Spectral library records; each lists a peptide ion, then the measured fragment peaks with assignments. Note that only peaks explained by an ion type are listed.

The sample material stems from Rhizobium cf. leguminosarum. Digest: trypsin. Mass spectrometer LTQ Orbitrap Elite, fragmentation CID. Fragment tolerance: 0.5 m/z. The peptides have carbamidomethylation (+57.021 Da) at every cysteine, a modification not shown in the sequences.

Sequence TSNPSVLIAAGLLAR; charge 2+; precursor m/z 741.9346
245.91|9% = y2
359.15|11% = y3
472.17|12% = y4
529.16|91% = y5
530.02|8% = y5 isotope
568.17|19% = b6-H2O
586.11|18% = b6
590.69|28% = y12 2+
600.18|51% = y6
671.23|73% = y7
672.15|8% = y7 isotope
681.16|18% = b7-H2O
699.24|12% = b7
732.86|8% = precursor-H2O 2+
784.35|66% = y8
794.26|15% = b8-H2O
795.36|9% = b8-H2O isotope
812.28|20% = b8
865.27|11% = b9-H2O
883.29|25% = b9
897.37|100% = y9
898.42|12% = y9 isotope
936.36|24% = b10-H2O
954.34|27% = b10
996.47|14% = y10
1083.46|11% = y11
1124.47|10% = b12
1180.54|83% = y12
1237.52|13% = b13
1294.60|8% = y13
1308.46|11% = b14
Estimated confidence: very strong, 99%